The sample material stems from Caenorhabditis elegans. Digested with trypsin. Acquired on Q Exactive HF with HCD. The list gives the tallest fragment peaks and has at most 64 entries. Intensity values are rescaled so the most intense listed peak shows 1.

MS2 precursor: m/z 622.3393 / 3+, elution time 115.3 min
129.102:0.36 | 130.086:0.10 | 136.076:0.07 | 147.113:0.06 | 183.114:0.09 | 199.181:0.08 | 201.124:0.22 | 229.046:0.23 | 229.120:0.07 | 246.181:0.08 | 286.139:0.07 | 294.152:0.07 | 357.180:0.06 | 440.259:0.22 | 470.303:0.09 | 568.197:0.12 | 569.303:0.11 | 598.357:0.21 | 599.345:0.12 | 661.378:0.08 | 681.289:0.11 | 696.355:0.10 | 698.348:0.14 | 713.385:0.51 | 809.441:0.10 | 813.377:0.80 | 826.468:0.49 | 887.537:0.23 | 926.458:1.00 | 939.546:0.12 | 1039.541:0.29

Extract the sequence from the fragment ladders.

The 3+ precursor at m/z 622.3393 corresponds to a neutral mass of 1863.996 Da.

We read the y series from the C-terminus, starting from water plus a proton (19.018):
y1 147.113: +128.095 = K
y2 246.181: +99.068 = V
y4 440.259: +194.078 = perhaps G + H (order unknown)
y5 569.303: +129.044 = E
y6 698.348: +129.045 = E
y7 813.377: +115.029 = D
y8 926.458: +113.081 = L/I
y9 1039.541: +113.083 = L/I
Subtracting the last y ion from MH+: 825.46 = an unread stretch

b ions in order from the N-terminus, measured from a proton (1.007):
b2 229.120: +228.113 = perhaps D + L/I, or E + V, or M + P (order unknown)
b4 470.303: +241.183 = perhaps K + L/I (order unknown)
b5 599.345: +129.042 = E
b6 713.385: +114.040 = N
b7 826.468: +113.083 = L/I
b8 939.546: +113.078 = L/I

That gives {228.113}{241.183}ENLLLDEE{194.078}VK; these steps do not settle the rest. I and L are not distinguished.

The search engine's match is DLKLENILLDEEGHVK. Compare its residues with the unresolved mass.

228.113: DL, 228.111 by calculation
241.183: KL, 241.179 by calculation
194.078: GH, 194.080 by calculation
Peptide mass: 1863.994 Da (calculated).

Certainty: 99%
Peak assignments:
  129.10 y1-H2O
  130.09 y1-NH3
  147.11 y1
  201.12 a2
  229.12 b2
  246.18 y2
  357.18 int(LEN)
  440.26 y4
  470.30 b4
  569.30 y5
  599.35 b5
  696.36 b6-NH3
  698.35 y6
  713.39 b6
  809.44 b7-NH3
  813.38 y7
  826.47 b7
  926.46 y8
  939.55 b8
  1039.54 y9